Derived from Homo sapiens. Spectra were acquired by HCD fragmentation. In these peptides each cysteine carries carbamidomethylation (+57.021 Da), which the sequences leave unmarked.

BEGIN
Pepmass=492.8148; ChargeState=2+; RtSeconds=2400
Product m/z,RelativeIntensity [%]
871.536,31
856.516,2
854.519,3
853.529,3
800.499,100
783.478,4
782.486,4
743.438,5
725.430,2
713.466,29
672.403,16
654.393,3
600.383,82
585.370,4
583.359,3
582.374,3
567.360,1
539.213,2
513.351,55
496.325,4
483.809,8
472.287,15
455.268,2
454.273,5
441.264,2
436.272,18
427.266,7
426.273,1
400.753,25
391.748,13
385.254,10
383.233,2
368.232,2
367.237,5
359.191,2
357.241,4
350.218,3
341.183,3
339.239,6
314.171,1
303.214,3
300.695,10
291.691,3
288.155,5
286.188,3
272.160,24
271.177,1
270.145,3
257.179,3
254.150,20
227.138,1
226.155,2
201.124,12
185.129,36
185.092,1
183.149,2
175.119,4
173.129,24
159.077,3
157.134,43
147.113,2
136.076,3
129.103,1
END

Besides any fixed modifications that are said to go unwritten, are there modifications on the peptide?
No modification to report.

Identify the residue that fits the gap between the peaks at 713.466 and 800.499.
Observed difference: 87.033. Matching residue: serine (S). Residue mass: 87.032.

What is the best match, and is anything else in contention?
LASLSPLRK [very strong]

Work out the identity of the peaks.
800.50,y7+
600.38,y5+
513.35,y4+
157.13,a2+
185.13,b2+
871.54,y8+
713.47,y6+
400.75,y7++
272.16,b3+
173.13,int SL-CO
254.15,b3-H2O+
436.27,y8++
391.75,y7-H2O++
201.12,int SL
300.70,y5++
483.81,prec-H2O++
427.27,y8-H2O++
367.24,b4-H2O+
288.16,int SLS
357.24,y6++
782.49,y7-H2O+
783.48,y7-NH3+
496.33,y4-NH3+
583.36,y5-NH3+
853.53,y8-H2O+
159.08,int AS
291.69,y5-H2O++
270.15,int SLS-H2O
257.18,y4++
286.19,y2-NH3+
582.37,y5-H2O+
303.21,y2+
359.19,int ASLS
147.11,y1+
129.10,y1-H2O+
185.09,int SP

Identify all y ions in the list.
y1, y2, y4, y5, y6, y7 and y8.

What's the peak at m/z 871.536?
The peak at m/z 871.536 comes from y8+, that is, the last 8 residues (ASLSPLRK), charge 1+.

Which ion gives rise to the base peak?
That peak, m/z 800.499, is y7+: the last 7 residues (SLSPLRK), charge 1+.

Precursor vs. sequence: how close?
A theoretical m/z of 492.8137 puts the error at +2.3 ppm.